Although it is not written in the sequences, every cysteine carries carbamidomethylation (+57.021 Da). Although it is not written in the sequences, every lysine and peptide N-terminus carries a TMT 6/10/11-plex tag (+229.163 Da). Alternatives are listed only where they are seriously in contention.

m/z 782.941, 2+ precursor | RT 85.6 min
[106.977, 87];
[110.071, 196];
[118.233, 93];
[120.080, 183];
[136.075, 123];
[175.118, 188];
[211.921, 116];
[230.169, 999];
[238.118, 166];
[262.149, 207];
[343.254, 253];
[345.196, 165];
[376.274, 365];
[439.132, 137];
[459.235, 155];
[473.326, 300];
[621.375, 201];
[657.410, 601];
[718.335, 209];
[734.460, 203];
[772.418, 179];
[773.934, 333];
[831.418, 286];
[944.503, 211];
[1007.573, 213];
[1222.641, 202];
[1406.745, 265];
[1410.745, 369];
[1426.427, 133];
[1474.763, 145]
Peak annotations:
  230.169 whole tag
  345.196 b1+
  376.274 y1+
  459.235 b3+
  621.375 y4+
  718.335 b5+
  734.460 y5+
  773.934 precursor-H2O++
  831.418 b6+
  944.503 b7+
  1007.573 y7+
Proposed peptides:
1. DGGVCLLSGTK	confident, 99%
Mods: only the fixed ones
Calculated monoisotopic mass: 1563.8696 Da
Share of listed intensity explained: 46%
Bond coverage: 7 of 10
Protein match: Insulin like growth factor 2 receptor (IGF2R, A0ABI7ZK70)
Location: 1856-1866
Protein's organism: Felis catus
Measured neutral mass: 1563.867 Da

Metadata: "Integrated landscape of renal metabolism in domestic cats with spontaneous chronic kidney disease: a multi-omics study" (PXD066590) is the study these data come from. Organism of origin: Felis catus. Conditions of this sample: material: kidney cortex. Protease: trypsin. Which instrument? Orbitrap Fusion Lumos.